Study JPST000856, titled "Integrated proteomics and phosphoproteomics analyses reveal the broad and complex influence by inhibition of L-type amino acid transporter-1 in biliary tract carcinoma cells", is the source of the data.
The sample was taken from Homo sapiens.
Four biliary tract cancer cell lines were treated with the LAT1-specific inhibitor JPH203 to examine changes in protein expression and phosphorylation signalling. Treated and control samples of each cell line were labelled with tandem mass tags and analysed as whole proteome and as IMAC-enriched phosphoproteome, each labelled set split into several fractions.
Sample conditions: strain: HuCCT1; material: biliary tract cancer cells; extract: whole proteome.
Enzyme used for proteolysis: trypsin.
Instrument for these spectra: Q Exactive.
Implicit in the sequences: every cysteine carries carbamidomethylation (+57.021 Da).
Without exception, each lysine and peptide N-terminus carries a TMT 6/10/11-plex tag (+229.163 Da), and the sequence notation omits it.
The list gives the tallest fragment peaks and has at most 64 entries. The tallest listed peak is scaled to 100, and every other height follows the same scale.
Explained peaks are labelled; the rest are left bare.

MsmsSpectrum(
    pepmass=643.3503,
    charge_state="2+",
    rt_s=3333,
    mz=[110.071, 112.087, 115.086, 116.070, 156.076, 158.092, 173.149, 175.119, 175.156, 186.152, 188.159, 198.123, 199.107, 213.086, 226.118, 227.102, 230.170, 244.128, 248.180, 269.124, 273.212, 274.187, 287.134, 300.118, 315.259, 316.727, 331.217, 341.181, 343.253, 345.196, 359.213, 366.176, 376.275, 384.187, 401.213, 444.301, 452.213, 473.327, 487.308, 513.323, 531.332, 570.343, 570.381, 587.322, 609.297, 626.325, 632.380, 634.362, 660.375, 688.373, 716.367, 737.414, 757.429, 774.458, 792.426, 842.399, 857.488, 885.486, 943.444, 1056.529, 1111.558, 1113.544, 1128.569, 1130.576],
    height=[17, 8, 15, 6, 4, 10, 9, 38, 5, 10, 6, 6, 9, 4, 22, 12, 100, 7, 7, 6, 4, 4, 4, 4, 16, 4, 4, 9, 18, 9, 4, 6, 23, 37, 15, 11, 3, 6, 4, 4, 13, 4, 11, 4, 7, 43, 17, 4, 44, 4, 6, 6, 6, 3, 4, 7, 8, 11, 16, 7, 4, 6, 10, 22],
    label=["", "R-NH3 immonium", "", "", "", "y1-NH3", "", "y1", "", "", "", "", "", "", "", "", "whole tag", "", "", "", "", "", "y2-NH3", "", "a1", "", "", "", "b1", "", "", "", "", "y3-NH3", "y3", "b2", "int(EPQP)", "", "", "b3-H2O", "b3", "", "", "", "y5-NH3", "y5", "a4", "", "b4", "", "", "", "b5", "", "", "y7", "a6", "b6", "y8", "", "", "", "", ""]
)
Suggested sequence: LTSEPQPQ[Deamidated]R
Assignment confidence: 0.99
Chemical formula: C52[13C]4H93N14[15N]O19
Explained intensity: 58%
Cleavages seen: 7 of 8
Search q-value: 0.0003
Protein match: Ras-related protein Rab-14 (RAB14, P61106)
Species: Homo sapiens
Stretches of unproven order: P7-Q8